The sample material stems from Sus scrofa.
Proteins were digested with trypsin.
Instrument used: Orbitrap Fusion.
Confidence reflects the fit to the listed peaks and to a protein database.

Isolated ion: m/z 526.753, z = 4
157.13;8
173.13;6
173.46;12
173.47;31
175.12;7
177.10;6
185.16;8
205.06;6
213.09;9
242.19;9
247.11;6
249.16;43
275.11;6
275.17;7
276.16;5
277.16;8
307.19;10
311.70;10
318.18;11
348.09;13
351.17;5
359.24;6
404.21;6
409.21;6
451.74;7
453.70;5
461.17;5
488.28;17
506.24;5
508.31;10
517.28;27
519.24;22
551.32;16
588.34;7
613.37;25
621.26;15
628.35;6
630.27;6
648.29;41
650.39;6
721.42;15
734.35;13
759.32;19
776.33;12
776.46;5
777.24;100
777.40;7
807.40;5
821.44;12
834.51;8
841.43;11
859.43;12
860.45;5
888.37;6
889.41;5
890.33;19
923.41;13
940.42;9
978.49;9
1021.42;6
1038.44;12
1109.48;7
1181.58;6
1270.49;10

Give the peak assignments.
242.19: b2+ | 275.17: y2+ | 276.16: b5++ | 348.09: int(C(cm)AD) | 404.21: y3+ | 409.21: int(PDPV) | 453.70: y7-NH3++ | 461.17: int(LC(cm)AD) | 519.24: y4+ | 551.32: b5+ | 648.29: y5+ | 650.39: b6+ | 721.42: b7+ | 759.32: y6-NH3+ | 834.51: b8+ | 923.41: y7+ | 978.49: b9-NH3+ | 1021.42: y8-NH3+ | 1038.44: y8+ | 1109.48: y9+ | 1181.58: b11+ | 1270.49: y10+

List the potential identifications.
LKPDPVALC(cm)ADFQEDEQK (high)

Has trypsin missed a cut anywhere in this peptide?
Zero missed sites.

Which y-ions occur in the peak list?
y2, y3, y4, y5, y7, y8, y9 and y10.

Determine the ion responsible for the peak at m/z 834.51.
The signal at m/z 834.51 is annotated b8+: the first 8 residues (LKPDPVAL), charge 1+.